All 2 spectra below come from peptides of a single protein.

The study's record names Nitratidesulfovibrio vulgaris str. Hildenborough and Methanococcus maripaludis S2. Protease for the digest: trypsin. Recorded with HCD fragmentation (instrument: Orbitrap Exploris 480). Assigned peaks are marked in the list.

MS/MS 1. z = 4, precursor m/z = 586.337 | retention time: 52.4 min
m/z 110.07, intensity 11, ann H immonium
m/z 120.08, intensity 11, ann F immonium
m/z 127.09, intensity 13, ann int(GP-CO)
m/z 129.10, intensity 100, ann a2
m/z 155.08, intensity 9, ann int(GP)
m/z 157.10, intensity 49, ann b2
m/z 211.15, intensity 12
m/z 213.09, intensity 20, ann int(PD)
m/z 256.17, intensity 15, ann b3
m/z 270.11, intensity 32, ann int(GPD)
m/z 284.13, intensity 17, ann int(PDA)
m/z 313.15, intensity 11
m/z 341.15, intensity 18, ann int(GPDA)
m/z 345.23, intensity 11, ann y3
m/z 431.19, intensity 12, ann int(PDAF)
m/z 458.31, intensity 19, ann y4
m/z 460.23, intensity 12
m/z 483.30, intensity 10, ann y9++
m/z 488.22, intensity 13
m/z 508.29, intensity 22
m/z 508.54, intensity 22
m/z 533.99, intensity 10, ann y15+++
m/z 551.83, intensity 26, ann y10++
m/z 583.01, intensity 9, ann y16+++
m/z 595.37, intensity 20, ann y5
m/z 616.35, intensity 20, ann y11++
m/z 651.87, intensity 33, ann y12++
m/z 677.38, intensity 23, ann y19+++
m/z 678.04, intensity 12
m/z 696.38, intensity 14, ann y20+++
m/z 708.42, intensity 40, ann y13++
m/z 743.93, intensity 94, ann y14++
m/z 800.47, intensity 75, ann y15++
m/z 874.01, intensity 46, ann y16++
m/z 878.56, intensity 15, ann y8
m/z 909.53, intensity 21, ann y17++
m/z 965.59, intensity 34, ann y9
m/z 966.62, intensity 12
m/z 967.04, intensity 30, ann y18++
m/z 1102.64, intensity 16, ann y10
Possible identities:
  GVVGPDAFIALAEHSGLIHLLGR 99%

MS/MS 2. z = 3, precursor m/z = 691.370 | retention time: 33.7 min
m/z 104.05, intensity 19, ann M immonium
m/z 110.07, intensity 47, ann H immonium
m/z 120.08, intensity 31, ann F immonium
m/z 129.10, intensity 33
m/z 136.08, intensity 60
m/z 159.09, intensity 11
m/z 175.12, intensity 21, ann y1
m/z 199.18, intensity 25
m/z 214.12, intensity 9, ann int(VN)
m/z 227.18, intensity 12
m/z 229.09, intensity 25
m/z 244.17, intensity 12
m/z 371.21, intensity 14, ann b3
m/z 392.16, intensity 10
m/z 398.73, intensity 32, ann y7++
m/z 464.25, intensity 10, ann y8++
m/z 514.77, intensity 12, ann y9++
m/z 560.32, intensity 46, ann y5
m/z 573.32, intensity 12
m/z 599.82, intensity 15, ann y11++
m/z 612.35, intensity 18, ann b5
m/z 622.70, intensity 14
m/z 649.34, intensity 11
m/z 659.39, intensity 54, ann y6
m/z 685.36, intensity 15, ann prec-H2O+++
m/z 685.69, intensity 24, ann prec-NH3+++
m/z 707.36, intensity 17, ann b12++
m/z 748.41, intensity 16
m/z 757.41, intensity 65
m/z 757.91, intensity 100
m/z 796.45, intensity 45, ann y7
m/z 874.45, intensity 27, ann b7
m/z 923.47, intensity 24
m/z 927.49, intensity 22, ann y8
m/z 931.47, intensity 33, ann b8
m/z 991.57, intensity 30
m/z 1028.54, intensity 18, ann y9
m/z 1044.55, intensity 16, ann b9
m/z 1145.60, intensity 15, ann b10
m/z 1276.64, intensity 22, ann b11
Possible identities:
  RVDQLFDGLTMHVNLSAR 99%

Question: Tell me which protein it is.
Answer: Sensory box/GGDEF domain/EAL domain protein (DVU_3064, Q726P2, Nitratidesulfovibrio vulgaris).

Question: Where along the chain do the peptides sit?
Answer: GVVGPDAFIALAEHSGLIHLLGR (368-390), RVDQLFDGLTMHVNLSAR (405-422).

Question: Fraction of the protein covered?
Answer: 7% (41 of 576 residues).